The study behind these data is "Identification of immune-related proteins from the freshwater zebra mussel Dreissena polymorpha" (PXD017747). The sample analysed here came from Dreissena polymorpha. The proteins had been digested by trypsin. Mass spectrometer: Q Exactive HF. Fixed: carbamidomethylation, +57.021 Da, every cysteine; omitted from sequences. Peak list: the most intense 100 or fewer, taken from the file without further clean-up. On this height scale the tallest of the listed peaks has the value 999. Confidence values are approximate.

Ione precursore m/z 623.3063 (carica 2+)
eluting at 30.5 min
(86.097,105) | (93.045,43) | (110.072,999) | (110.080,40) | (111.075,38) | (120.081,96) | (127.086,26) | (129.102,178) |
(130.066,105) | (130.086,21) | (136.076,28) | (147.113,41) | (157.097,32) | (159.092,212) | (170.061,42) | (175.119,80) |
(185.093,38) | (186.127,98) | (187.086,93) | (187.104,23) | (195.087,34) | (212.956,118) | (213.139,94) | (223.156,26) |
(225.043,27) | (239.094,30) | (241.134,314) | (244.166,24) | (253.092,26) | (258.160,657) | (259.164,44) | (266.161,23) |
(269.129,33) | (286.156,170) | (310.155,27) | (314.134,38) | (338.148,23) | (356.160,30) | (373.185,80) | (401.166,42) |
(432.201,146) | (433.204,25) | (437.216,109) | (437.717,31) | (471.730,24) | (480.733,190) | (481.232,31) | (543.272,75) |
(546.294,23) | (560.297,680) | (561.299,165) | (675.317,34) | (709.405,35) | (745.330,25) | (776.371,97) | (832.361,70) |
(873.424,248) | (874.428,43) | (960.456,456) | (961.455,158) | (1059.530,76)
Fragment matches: [(147.113, "y1"), (560.297, "y4"), (675.317, "y5"), (776.371, "y6"), (873.424, "y7"), (437.216, "y7 2+"), (960.456, "y8"), (480.733, "y8 2+"), (1059.530, "y9"), (286.156, "b2"), (373.185, "b3"), (129.102, "y1-H2O"), (130.086, "y1-NH3"), (543.272, "y4-NH3"), (471.730, "y8-H2O 2+"), (258.160, "a2"), (157.097, "int SP-CO"), (185.093, "int SP"), (314.134, "int PTD"), (401.166, "int SPTD"), (159.092, "Imm-W"), (259.164, "a2 M+1"), (437.717, "y7 2+ M+1"), (481.232, "y8 2+ M+1"), (561.299, "y4 M+1"), (874.428, "y7 M+1"), (961.455, "y8 M+1")]
Call: WVSPTDPCRK (confident, 99%)
Error: +0.7 ppm
Backbone bonds with an ion: 7 of 9
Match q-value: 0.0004
Taxon: Dreissena polymorpha
Order taken from the database: P7-R9